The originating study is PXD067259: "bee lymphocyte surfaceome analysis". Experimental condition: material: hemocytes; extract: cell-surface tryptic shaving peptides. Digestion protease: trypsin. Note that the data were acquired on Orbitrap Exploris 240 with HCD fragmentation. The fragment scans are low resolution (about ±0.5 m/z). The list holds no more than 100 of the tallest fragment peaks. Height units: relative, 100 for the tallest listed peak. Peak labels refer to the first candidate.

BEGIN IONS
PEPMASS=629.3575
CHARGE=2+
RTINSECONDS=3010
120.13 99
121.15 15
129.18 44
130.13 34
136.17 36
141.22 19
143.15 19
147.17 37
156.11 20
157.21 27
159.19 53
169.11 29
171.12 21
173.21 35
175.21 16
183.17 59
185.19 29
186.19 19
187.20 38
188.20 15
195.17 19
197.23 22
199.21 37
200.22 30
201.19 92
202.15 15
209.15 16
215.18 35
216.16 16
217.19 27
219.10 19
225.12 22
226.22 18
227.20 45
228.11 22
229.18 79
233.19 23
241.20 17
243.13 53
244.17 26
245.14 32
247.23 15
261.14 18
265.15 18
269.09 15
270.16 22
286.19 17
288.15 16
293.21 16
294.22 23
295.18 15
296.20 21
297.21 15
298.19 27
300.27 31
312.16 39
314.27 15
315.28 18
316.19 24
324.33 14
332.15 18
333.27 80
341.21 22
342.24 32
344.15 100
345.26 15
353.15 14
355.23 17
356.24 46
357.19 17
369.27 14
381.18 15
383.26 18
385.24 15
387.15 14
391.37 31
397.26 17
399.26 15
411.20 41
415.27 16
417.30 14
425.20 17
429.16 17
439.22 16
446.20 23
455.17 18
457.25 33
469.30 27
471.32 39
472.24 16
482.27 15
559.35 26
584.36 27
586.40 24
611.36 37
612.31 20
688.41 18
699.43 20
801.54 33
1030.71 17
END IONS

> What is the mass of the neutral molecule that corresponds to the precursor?
Using (m/z − 1.00728) × 2, the mass is 1256.700 Da.

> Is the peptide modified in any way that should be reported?
Modifications to report: none.

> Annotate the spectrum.
m/z 129.18: y1-H2O
m/z 147.17: y1
m/z 159.19: imm(W)
m/z 201.19: a2
m/z 229.18: b2
m/z 316.19: a3 or y2-NH3
m/z 333.27: y2
m/z 344.15: b3
m/z 439.22: b4-H2O
m/z 446.20: y3
m/z 457.25: b4
m/z 559.35: y4
m/z 688.41: y5
m/z 699.43: b6
m/z 801.54: y6

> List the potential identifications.
LDDLLEIIWK (secure)

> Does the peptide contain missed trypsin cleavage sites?
No missed sites.

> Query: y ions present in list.
y1, y2, y3, y4, y5 and y6.